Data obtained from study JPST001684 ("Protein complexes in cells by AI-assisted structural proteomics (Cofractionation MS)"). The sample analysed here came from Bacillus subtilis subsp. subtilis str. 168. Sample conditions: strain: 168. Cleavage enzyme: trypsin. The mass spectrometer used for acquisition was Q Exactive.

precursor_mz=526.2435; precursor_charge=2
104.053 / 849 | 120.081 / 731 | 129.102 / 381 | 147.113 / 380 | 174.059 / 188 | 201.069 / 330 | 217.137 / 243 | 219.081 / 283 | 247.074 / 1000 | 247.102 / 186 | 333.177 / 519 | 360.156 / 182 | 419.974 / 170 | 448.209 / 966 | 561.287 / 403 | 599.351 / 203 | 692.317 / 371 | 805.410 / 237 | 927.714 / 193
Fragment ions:
247.07: b2
448.21: y4
104.05: imm. M
333.18: y3
561.29: y5
129.10: y1-H2O
147.11: y1
692.32: y6
219.08: a2
805.41: y7
360.16: b3
Peptide call: MDIMLN[+0.9840]GEK
ID confidence: near certain, 99%
Alternatives: n/a
PTMs: deamidation on N6
Theoretical neutral mass: 1050.4726 Da
Share of listed intensity explained: 71%
Cleavages seen: 6 of 8
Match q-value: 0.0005
Species: Bacillus subtilis
Residues whose order the peaks leave open: M1-D2, G7-E8